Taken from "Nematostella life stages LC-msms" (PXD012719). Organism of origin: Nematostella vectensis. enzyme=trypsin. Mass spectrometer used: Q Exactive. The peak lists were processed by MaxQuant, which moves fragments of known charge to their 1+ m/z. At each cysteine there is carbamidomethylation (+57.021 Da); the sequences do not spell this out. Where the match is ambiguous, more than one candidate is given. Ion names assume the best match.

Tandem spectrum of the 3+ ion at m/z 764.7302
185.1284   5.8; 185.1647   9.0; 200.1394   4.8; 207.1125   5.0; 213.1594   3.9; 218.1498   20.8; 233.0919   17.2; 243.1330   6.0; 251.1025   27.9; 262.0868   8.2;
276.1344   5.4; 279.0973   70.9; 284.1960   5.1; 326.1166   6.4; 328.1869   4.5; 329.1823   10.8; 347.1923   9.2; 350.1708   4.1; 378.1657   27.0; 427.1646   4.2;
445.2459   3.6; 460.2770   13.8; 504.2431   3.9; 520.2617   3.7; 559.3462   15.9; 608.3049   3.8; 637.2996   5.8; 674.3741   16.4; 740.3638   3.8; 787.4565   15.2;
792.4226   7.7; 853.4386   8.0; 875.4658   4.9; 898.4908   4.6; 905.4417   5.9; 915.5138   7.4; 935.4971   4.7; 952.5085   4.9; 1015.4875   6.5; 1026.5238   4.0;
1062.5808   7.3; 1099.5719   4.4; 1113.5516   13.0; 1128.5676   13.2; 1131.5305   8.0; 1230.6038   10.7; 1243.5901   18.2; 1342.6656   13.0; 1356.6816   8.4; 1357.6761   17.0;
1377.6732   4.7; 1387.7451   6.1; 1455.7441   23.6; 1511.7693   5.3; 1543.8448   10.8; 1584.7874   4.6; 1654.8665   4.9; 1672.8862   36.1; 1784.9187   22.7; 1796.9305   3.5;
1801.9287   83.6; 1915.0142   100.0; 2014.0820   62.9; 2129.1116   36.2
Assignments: 218.1498: y2 | 347.1923: y3 | 460.2770: y4 | 559.3462: y5 | 674.3741: y6 | 787.4565: y7 | 915.5138: y8 | 1062.5808: y9 | 1387.7451: y12 | 1543.8448: y13 | 1672.8862: y14 | 1801.9287: y15 | 1915.0142: y16 | 2014.0820: y17 | 2129.1116: y18 | 279.0973: b2 | 378.1657: b3 | 905.4417: b7 | 1131.5305: b9 | 1230.6038: b10 | 1377.6732: b11 | 200.1394: y2-H2O | 329.1823: y3-H2O | 898.4908: y8-NH3 | 1654.8665: y14-H2O | 1784.9187: y15-NH3 | 251.1025: a2 | 350.1708: a3 | 185.1647: int VI-CO | 213.1594: int VI | 243.1330: int IE | 276.1344: int FQ | 328.1869: int DVI | 504.2431: int EVFQ
Likeliest peptide: YDVIEERPEVFQIDVLEAK
Match confidence: 0.99
Also possible: none close
Formula: C104H162N24O34; Error: +0.1 ppm; Intensity explained: 74%; Backbone bonds with an ion: 16 of 18; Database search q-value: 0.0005; Residues whose order the peaks leave open: P8-E9, A18-K19